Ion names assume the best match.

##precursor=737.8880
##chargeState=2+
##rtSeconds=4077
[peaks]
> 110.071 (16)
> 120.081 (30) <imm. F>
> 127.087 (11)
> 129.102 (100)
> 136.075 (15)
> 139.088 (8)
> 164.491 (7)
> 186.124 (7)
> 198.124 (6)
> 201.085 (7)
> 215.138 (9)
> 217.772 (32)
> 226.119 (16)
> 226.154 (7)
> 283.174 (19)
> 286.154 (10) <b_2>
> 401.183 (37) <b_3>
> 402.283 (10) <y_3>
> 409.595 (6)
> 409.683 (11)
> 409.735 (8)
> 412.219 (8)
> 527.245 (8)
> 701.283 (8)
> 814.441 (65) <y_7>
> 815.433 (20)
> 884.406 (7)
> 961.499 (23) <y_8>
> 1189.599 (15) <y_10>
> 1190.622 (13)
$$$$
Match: VWDLFPEADKVR, 0.90
Monoisotopic mass: 1473.7616 Da; Error: -0.1 ppm; Explained intensity: 35%; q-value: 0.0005; Measured neutral mass: 1473.761 Da

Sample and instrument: The specimen is from Mus musculus. Experimental condition: strain: NRAS-mutated mouse melanoma cells; material: cultured melanoma cells; medium: HAM F-12 with 10% fetal bovine serum; extract: anti-ARAF immunoprecipitation, on-bead tryptic digest. Proteins were cut into peptides with trypsin. Spectra were acquired by HCD fragmentation; the instrument was Q Exactive HF-X.